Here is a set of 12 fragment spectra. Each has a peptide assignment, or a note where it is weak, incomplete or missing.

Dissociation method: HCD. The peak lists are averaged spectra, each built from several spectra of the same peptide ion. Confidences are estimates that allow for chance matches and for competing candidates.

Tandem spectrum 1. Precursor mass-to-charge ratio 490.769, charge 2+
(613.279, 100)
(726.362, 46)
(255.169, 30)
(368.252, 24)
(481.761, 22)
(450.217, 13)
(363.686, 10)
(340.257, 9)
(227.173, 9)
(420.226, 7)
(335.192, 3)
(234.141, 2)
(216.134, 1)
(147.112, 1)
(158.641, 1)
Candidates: {"L(+27.99)LIYDTSK": "99%"}
Mods: formylation on L1
Annotation: y1 at 147.112, y2-H2O at 216.134, a2 at 227.173, y2 at 234.141, b2 at 255.169, y3 at 335.192, a3 at 340.257, y6++ at 363.686, b3 at 368.252, y7++ at 420.226, y4 at 450.217, parent-H2O++ at 481.761, y5 at 613.279, y6 at 726.362

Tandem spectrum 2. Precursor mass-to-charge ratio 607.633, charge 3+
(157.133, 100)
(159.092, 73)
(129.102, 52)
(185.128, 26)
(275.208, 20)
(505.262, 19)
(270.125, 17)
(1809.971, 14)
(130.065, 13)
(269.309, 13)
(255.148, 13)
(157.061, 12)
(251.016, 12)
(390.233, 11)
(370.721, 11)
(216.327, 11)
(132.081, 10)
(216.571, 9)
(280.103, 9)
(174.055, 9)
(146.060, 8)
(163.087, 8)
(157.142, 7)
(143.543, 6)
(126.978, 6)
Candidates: {"ALEW(+15.99)LADIWW(+15.99)DDKK": "30%", "ALEW(+15.99)LADIW(+15.99)WDDKK": "30%", "ALEWLADIW(+15.99)W(+15.99)DDKK": "30%"}
The fragments leave the site open.
Annotation (first sequence): y1-H2O at 129.102, a2 at 157.133, imm W at 159.092, b2 at 185.128, y2 at 275.208, y3 at 390.233, y4 at 505.262

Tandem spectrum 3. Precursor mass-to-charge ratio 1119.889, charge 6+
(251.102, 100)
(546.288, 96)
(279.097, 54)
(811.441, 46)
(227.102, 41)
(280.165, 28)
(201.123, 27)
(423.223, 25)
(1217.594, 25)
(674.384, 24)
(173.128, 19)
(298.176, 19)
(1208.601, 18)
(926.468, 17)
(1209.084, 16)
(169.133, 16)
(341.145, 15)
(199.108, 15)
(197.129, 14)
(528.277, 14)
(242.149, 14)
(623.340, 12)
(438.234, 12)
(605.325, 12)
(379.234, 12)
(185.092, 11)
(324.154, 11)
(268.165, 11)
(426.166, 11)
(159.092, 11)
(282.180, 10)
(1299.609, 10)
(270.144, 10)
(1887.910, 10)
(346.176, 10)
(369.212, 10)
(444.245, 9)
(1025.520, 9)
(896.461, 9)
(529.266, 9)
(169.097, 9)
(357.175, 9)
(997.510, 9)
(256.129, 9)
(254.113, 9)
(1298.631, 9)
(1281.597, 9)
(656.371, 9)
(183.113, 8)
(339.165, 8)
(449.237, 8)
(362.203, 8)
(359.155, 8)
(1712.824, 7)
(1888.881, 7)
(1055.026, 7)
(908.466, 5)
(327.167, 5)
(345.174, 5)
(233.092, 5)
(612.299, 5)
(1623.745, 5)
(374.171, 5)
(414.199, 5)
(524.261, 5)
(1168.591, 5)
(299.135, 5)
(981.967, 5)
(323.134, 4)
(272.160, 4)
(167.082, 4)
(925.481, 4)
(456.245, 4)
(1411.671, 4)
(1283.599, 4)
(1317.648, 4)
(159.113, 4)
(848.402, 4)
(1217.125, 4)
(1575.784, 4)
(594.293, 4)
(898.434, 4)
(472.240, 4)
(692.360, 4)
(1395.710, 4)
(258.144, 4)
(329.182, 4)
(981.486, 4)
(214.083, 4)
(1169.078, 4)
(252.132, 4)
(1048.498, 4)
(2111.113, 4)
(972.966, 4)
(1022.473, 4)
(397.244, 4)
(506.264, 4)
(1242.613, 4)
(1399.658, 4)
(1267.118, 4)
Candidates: {"DYFPEPVTVSWNSGALTSGVHTFPAVLQSSGLYSLSSVVTVPSSSLGTQTYIC(+57.02)NVN(+0.98)HKPSNTK": "70%", "DYFPEPVTVSWNSGALTSGVHTFPAVLQSSGLYSLSSVVTVPSSSLGTQ(+0.98)TYIC(+57.02)NVNHKPSNTK": "15%", "DYFPEPVTVSWNSGALTSGVHTFPAVLQSSGLYSLSSVVTVPSSSLGTQTYIC(+57.02)N(+0.98)VNHKPSNTK": "5%"}
The fragments leave the site open.
Annotation (first sequence): imm W at 159.092, internal PS-H2O at 167.082, internal PA at 169.097, internal PV-CO at 169.133, internal VT-CO at 173.128, internal VT-H2O at 183.113, internal PS at 185.092, internal PV at 197.129, internal PE-CO at 199.108, internal VT at 201.123, internal PE at 227.102, internal LQ at 242.149, a2 at 251.102, internal SGL at 258.144, internal PAV at 268.165, internal LGT at 272.160, b2 at 279.097, internal PVT-H2O at 280.165, internal PVT at 298.176, internal PSN at 299.135, internal PEP at 324.154, y6-NH3++ at 329.182, y3-NH3 at 345.174, internal TFP at 346.176, internal PSSS at 359.155, y3 at 362.203, internal FPE at 374.171, internal PVTV at 397.244, internal PEPV at 423.223, b3 at 426.166, y4 at 449.237, internal PSSSL at 472.240, internal QTYI at 506.264, y5-H2O at 528.277, y5-NH3 at 529.266, y5 at 546.288, internal PEPVTV at 623.340, y6-H2O at 656.371, y6 at 674.384, y7 at 811.441, y8-H2O at 908.466, y8 at 926.468, y17-H2O++ at 972.966, y17++ at 981.967, b9 at 1048.498, y22-NH3++ at 1209.084, y22++ at 1217.594, y23++ at 1267.118, y11-H2O at 1281.597, y11 at 1299.609, y24++ at 1317.648, y16-H2O at 1887.910, y16-NH3 at 1888.881

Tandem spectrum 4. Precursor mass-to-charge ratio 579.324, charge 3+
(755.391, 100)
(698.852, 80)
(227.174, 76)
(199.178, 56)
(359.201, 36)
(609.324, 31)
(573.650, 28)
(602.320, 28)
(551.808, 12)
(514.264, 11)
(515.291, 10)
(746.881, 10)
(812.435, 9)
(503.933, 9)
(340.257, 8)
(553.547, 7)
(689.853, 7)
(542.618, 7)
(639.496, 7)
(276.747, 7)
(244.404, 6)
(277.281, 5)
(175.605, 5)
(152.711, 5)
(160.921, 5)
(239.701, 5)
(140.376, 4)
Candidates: {"LLIYDTSK(+15.99)LASGVPSR": "90%"}
Mods: oxidation on K8
Annotation: a2 at 199.178, b2 at 227.174, b3 at 340.257, y3 at 359.201, y14+++ at 503.933, y5 at 515.291, parent-NH3+++ at 573.650, y6 at 602.320, y13-H2O++ at 689.853, y13++ at 698.852, y14-NH3++ at 746.881, y14++ at 755.391

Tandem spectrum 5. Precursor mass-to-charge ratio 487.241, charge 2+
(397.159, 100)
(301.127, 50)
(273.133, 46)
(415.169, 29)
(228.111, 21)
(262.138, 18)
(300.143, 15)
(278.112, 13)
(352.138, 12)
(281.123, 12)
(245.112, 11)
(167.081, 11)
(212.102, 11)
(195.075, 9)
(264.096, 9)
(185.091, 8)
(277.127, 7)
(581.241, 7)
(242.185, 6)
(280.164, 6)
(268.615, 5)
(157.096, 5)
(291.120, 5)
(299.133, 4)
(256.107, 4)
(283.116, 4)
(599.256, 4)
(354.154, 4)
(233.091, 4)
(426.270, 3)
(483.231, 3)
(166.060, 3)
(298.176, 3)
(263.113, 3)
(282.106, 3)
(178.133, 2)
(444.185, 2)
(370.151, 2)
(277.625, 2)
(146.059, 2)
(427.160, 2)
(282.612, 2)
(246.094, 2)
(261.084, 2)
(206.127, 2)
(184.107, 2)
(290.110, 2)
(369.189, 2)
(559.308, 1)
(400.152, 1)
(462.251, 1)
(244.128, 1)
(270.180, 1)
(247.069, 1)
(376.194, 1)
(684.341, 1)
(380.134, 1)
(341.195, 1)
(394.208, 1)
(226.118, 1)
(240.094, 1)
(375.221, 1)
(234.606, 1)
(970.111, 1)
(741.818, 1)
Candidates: {"HYNPSLKD": "99%"}
Mods: none
Annotation: internal PS-CO at 157.096, internal PS-H2O at 167.081, internal NP-CO at 184.107, internal PS at 185.091, internal NP at 212.102, internal LK at 242.185, y2-H2O at 244.128, y2-NH3 at 245.112, y2 at 262.138, a2 at 273.133, internal YN at 278.112, internal PSL-H2O at 280.164, internal NPS-H2O at 281.123, b2-H2O at 283.116, b5-H2O++ at 291.120, internal PSL at 298.176, internal NPS at 299.133, b2 at 301.127, y3 at 375.221, b3-H2O at 397.159, b3 at 415.169, internal PSLK at 426.270, y4 at 462.251, y5 at 559.308, b5-H2O at 581.241, b5 at 599.256

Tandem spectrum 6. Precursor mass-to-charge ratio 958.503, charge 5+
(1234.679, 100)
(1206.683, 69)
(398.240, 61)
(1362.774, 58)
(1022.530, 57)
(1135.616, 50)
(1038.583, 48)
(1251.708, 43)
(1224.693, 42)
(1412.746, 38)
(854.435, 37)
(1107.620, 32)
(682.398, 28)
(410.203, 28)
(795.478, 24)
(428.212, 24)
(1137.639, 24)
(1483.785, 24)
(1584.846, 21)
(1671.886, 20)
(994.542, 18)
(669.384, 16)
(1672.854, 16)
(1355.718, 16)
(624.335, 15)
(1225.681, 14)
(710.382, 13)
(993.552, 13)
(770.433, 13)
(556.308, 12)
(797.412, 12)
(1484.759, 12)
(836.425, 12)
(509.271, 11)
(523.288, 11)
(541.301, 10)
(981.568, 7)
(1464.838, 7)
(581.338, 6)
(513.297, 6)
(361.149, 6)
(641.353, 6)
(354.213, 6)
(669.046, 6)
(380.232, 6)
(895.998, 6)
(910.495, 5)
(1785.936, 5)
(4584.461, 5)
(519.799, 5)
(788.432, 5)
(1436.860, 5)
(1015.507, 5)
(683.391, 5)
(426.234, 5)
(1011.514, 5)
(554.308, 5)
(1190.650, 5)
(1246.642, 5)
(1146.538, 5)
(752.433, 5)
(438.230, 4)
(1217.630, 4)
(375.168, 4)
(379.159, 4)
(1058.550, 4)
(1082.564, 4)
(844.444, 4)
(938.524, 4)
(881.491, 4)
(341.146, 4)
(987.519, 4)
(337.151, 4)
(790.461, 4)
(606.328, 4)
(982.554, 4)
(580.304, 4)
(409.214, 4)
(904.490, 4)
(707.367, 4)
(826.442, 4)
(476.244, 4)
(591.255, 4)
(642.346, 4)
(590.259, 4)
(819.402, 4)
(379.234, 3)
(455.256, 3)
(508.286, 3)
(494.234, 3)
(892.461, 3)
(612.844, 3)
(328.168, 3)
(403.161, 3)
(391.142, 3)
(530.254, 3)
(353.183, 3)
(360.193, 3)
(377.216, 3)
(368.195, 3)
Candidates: {"Q(-17.03)VTLRESGPALVKPTQTLTLTC(+57.02)TFSGFSLSTAGMSVGWIRQPPGK": "90%"}
Mods: cyclisation to pyroglutamate on Q1 and carbamidomethylation on C22
Annotation: internal TAGM at 361.149, internal LTC(+57.02) at 375.168, internal SGFS at 379.159, y4-H2O at 380.232, y4 at 398.240, internal PTQT at 428.212, internal KPTQ at 455.256, b9++ at 476.244, y5-NH3 at 509.271, internal GWIR at 513.297, y9++ at 519.799, internal PTQTL at 541.301, b5 at 581.338, y11++ at 612.844, internal PTQTLT at 642.346, y6 at 682.398, y6 13C at 683.391, b6 at 710.382, y7 at 795.478, b7 at 797.412, a8 at 826.442, y16++ at 836.425, b8 at 854.435, y8 at 981.568, b19-H2O++ at 993.552, a10 at 994.542, b10 at 1022.530, y9 at 1038.583, a11 at 1107.620, b11 at 1135.616, y10 at 1137.639, y11-H2O at 1206.683, b12-NH3 at 1217.630, y11 at 1224.693, y11 13C at 1225.681, b12 at 1234.679, y12 at 1355.718, b13 at 1362.774, y13 at 1412.746, y14 at 1483.785, y15 at 1584.846, y16 at 1671.886

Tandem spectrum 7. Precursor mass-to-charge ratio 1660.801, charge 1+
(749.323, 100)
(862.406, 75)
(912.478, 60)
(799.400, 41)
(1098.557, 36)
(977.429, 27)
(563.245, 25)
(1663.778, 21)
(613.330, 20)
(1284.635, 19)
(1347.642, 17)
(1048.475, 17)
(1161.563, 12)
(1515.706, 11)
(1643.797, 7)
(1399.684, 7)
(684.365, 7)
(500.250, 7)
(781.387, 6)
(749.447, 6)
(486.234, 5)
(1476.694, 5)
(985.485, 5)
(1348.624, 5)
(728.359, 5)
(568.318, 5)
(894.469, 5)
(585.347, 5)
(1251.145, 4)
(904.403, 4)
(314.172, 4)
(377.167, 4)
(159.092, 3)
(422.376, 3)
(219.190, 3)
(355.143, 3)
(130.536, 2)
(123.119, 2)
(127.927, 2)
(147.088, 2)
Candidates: {"ALEWLADIWWDDK": "99%"}
Mods: none
Annotation: imm W at 159.092, b3 at 314.172, y3 at 377.167, internal WLAD at 486.234, b4 at 500.250, y4 at 563.245, a5 at 585.347, b5 at 613.330, b6 at 684.365, y5 at 749.323, b7-H2O at 781.387, b7 at 799.400, y6 at 862.406, b8-H2O at 894.469, b8 at 912.478, y7 at 977.429, y8 at 1048.475, b9 at 1098.557, y9 at 1161.563, b10 at 1284.635, y10 at 1347.642, y10 13C at 1348.624, b11 at 1399.684, y11 at 1476.694, parent-NH3 at 1643.797

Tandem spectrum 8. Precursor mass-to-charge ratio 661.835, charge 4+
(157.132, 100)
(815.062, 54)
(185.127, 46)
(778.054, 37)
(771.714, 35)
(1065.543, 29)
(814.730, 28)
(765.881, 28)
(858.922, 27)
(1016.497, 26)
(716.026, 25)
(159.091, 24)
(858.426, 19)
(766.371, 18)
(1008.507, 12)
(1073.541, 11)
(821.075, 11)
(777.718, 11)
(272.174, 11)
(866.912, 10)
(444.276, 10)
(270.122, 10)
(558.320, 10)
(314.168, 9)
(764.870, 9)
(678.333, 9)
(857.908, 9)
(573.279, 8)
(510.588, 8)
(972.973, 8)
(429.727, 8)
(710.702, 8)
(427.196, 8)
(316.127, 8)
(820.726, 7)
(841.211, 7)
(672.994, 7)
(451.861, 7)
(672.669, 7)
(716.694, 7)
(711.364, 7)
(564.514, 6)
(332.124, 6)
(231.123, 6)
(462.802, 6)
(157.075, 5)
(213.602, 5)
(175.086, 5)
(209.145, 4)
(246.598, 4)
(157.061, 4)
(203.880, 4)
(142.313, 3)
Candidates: {"ALEW(+15.99)LADIWWDDKKHYNPSLK": "70%", "ALEWLADIW(+15.99)WDDKKHYNPSLK": "20%"}
The fragments leave the site open.
Annotation (first sequence): a2 at 157.132, imm W at 159.091, b2 at 185.127, b3 at 314.168, internal EW(+15.99) at 332.124, y7++ at 429.727, y4 at 444.276, y5 at 558.320, y16+++ at 672.669, y16+++ 13C at 672.994, y12++ at 765.881, y12++ 13C at 766.371, y18+++ at 777.718, y19+++ at 820.726, y7 at 858.426, y13++ at 858.922, y15++ at 972.973, y16++ at 1008.507

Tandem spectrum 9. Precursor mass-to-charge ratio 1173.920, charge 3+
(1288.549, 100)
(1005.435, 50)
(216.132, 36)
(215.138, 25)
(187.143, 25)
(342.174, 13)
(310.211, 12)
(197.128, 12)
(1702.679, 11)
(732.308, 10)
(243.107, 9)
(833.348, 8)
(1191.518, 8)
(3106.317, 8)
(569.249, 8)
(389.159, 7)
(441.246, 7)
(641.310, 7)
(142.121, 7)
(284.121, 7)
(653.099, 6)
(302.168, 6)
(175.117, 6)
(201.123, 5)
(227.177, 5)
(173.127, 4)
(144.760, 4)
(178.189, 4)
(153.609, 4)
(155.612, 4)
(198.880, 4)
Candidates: {"LTISKDTSKNQVVLKVTNM(+15.99)DPADTATYYC(+57.02)AR": "90%"}
Mods: oxidation on M19 and carbamidomethylation on C29
Annotation: internal IS-CO at 173.127, y1 at 175.117, a2 at 187.143, b2-H2O at 197.128, internal IS at 201.123, b2 at 215.138, internal SK at 216.132, internal NQ at 243.107, internal DPA at 284.121, internal TIS at 302.168, b3-H2O at 310.211, internal NQV at 342.174, y3-NH3 at 389.159, internal NQVV at 441.246, y4 at 569.249, y5 at 732.308, y6 at 833.348, y8 at 1005.435, y10 at 1191.518, y11 at 1288.549

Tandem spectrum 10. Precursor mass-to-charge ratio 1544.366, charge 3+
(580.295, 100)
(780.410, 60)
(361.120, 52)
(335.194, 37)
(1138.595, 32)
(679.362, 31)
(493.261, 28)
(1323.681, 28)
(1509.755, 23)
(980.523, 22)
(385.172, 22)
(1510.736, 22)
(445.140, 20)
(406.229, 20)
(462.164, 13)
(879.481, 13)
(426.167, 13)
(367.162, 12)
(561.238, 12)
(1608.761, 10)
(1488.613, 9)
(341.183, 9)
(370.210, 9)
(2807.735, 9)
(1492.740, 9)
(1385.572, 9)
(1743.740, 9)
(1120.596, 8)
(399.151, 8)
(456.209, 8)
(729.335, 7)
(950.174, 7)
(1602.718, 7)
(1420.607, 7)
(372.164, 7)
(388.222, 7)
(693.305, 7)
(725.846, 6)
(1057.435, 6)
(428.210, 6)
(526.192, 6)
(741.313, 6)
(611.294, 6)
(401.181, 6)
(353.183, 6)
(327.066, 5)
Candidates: {"VTNMDPADTATYYC(+57.02)ARDMIFNFYFDVWGQGTTVTVSSASTK": "90%"}
Mods: carbamidomethylation on C14
Annotation: y3 at 335.194, internal NMD at 361.120, internal WGQ at 372.164, internal PADT at 385.172, y4-H2O at 388.222, internal DPAD at 399.151, internal DVW at 401.181, y4 at 406.229, internal YFD at 426.167, internal PADTA at 456.209, internal TNMD at 462.164, y5 at 493.261, b5 at 561.238, y6 at 580.295, y7 at 679.362, b7 at 729.335, y8 at 780.410, y9 at 879.481, y10 at 980.523, y12-H2O at 1120.596, y12 at 1138.595, y14 at 1323.681, y15-NH3 at 1492.740, y15 at 1509.755, y15 13C at 1510.736

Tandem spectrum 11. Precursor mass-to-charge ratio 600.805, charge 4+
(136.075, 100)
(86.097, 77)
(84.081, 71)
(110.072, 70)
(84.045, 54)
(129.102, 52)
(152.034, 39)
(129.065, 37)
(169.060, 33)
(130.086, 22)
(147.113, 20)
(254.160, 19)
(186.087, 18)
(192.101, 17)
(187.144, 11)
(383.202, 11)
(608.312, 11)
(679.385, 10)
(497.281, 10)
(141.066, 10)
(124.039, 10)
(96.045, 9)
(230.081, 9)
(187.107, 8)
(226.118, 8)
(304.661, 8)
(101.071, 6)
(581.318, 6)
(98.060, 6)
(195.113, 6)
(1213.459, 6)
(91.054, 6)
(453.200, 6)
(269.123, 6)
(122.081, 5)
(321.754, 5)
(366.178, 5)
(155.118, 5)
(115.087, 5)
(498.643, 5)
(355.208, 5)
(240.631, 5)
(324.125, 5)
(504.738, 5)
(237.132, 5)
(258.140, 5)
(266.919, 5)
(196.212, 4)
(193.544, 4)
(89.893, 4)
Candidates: {"GQPREPQVYTLPPSREEM(+57.02)TK": "55%"}
Annotation: imm E-H2O at 84.045, imm K-NH3 at 84.081, imm L/I at 86.097, imm Q at 101.071, y1-H2O at 129.102, y1-NH3 at 130.086, imm Y at 136.075, y1 at 147.113, b2-NH3 at 169.060, b2 at 186.087, internal PRE at 383.202, internal PREPQ at 608.312

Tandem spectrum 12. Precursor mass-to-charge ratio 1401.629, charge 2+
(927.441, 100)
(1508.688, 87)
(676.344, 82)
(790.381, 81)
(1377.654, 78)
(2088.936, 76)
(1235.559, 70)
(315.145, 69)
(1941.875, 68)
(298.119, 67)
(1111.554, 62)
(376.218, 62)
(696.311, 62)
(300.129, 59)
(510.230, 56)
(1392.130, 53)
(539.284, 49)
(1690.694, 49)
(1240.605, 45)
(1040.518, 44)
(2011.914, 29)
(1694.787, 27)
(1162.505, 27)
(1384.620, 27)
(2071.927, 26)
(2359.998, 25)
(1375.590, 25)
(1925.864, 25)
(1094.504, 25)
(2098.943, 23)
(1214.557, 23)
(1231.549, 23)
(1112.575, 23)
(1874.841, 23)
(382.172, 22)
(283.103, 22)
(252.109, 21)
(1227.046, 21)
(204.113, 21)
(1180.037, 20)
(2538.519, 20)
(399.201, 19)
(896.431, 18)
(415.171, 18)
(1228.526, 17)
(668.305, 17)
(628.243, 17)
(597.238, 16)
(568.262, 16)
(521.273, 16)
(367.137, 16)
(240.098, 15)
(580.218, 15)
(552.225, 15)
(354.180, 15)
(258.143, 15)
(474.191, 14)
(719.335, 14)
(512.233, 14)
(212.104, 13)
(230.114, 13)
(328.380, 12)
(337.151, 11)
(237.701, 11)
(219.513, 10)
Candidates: {"WQQ(+0.98)GNVFSC(+57.02)SVMHEALHNHYTQK": "55%", "WQQGN(+0.98)VFSC(+57.02)SVMHEALHNHYTQK": "45%"}
The fragments leave the site open.
Annotation (first sequence): internal TQ-H2O at 212.104, internal TQ at 230.114, internal HN at 252.109, y2-NH3 at 258.143, b2-NH3 at 298.119, b2 at 315.145, y3 at 376.218, internal NHY at 415.171, y4-H2O at 521.273, y4 at 539.284, internal HNHY at 552.225, b5-H2O at 597.238, y5 at 676.344, b6-H2O at 696.311, y6 at 790.381, y7 at 927.441, y8 at 1040.518, y18++ at 1094.504, y9 at 1111.554, y9 13C at 1112.575, y20++ at 1180.037, y21-H2O++ at 1235.559, y10 at 1240.605, y11 at 1377.654, y12 at 1508.688, y14 at 1694.787, y16 at 1941.875, y17-NH3 at 2071.927, y17 at 2088.936